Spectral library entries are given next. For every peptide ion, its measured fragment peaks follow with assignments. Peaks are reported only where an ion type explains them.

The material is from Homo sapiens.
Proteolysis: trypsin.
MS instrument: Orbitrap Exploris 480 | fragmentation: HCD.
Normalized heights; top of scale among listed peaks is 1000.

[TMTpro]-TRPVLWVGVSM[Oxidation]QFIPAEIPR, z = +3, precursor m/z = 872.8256
120.081:536 = F immonium
159.091:179 = W immonium
169.097:78 = int PA
175.119:177 = y1
255.145:159 = y2-NH3
272.171:181 = y2
298.139:143 = int PAE
305.214:176 = tag ion
385.255:186 = y3
529.326:121 = b6^2
578.860:90 = b7^2
585.334:69 = y5
607.371:289 = b8^2
656.905:267 = b9^2
682.387:1000 = y6
691.414:69 = b10-H2O^2
700.421:208 = b10^2
795.471:234 = y7
837.967:132 = b12^2
851.492:315 = precursor-CH4SO^3
851.826:568 = precursor-CH4SO^3 isotope
854.540:71 = b5-NH3
911.502:87 = b13^2
942.539:282 = y8
1057.650:92 = b6
1070.597:146 = y9
1153.634:95 = y10-CH4SO
1213.734:82 = b8
1240.667:177 = y11-CH4SO
1284.808:134 = a9
1312.809:95 = b9
1396.754:139 = y13-CH4SO
Confidence in the match: firm